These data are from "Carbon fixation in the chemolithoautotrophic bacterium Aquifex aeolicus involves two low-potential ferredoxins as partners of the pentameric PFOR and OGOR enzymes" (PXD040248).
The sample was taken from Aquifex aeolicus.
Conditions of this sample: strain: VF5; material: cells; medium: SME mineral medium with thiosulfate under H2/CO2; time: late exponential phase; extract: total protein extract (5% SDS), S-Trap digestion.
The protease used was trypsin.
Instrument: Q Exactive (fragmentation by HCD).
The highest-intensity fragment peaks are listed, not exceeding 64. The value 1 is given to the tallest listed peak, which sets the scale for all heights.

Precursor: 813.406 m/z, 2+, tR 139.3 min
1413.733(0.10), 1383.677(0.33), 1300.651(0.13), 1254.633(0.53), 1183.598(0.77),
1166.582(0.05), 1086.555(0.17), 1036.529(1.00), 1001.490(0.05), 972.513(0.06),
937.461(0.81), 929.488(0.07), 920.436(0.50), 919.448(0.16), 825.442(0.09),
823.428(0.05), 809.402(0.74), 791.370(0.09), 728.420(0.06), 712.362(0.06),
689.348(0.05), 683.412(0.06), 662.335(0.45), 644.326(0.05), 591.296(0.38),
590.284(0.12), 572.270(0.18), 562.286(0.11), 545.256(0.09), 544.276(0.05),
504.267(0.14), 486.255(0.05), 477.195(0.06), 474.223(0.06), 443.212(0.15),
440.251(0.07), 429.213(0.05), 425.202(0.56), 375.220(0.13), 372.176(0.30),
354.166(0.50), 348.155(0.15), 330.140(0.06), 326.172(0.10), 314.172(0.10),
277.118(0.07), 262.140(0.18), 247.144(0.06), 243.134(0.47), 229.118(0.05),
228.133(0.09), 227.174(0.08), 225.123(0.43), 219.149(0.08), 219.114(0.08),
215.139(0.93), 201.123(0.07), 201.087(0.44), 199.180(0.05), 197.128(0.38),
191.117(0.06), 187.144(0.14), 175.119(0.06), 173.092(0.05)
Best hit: ELEAFVQFASELDK
Confidence: very high
Mods: none; Molecular formula: C74H112N16O25; Calculated monoisotopic mass: 1624.7985 Da; Intensity explained: 83%; Cleavages seen: 11 of 13; Protein match: ATP synthase subunit alpha (atpA, O66907); Position in protein: 392-405; Organism: Aquifex aeolicus; Order not shown by the fragments: E1-L2, D13-K14
Interpreted peaks:
1413.733(0.10) ?, 1383.677(0.33) y12, 1300.651(0.13) ?, 1254.633(0.53) y11, 1183.598(0.77) y10,
1166.582(0.05) ?, 1086.555(0.17) ?, 1036.529(1.00) y9, 1001.490(0.05) ?, 972.513(0.06) ?,
937.461(0.81) y8, 929.488(0.07) ?, 920.436(0.50) y8-NH3, 919.448(0.16) y8-H2O, 825.442(0.09) ?,
823.428(0.05) ?, 809.402(0.74) y7, 791.370(0.09) ?, 728.420(0.06) ?, 712.362(0.06) ?,
689.348(0.05) b6, 683.412(0.06) ?, 662.335(0.45) y6, 644.326(0.05) y6-H2O, 591.296(0.38) y5,
590.284(0.12) b5, 572.270(0.18) b5-H2O, 562.286(0.11) a5, 545.256(0.09) ?, 544.276(0.05) ?,
504.267(0.14) y4, 486.255(0.05) y4-H2O, 477.195(0.06) ?, 474.223(0.06) ?, 443.212(0.15) b4,
440.251(0.07) ?, 429.213(0.05) ?, 425.202(0.56) b4-H2O, 375.220(0.13) y3, 372.176(0.30) b3,
354.166(0.50) b3-H2O, 348.155(0.15) internal EAF, 330.140(0.06) ?, 326.172(0.10) ?, 314.172(0.10) internal LEA,
277.118(0.07) ?, 262.140(0.18) y2, 247.144(0.06) internal FV, 243.134(0.47) b2, 229.118(0.05) internal LD,
228.133(0.09) internal VQ, 227.174(0.08) ?, 225.123(0.43) b2-H2O, 219.149(0.08) internal FV-CO, 219.114(0.08) internal AF,
215.139(0.93) a2, 201.123(0.07) internal LD-CO, 201.087(0.44) internal EA, 199.180(0.05) ?, 197.128(0.38) ?,
191.117(0.06) internal AF-CO, 187.144(0.14) ?, 175.119(0.06) ?, 173.092(0.05) internal EA-CO